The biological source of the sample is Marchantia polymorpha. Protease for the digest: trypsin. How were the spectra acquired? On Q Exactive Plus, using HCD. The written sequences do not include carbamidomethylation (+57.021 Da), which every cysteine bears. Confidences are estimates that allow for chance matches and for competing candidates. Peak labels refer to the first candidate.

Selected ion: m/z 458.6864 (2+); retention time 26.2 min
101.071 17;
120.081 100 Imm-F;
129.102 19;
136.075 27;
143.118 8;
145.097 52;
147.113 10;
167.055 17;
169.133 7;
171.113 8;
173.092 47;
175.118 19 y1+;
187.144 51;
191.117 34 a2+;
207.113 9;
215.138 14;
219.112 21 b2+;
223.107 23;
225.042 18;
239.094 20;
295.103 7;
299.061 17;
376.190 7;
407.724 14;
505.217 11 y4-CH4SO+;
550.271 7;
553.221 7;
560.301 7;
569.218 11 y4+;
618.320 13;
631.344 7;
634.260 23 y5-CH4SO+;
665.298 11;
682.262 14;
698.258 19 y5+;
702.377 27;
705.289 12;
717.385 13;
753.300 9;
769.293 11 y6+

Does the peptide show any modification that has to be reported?
Yes (oxidation on M6).

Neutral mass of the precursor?
(m/z − 1.00728) × 2 = 915.358 Da.

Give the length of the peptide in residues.
Residues: 7.

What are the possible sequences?
FAESCM(ox)R
Estimated confidence: very strong
Other contenders: none close

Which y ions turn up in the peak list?
y1, y4, y5 and y6.

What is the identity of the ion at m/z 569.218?
m/z 569.218 = y4+; the last 4 residues (SCMR), charge 1+.

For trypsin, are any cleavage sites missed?
No missed cleavages.

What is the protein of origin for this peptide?
malate dehydrogenase (AXG93_3756s1060, A0A176VFG8), residues 372 to 378; the same sequence is also encoded elsewhere (other genes: 1).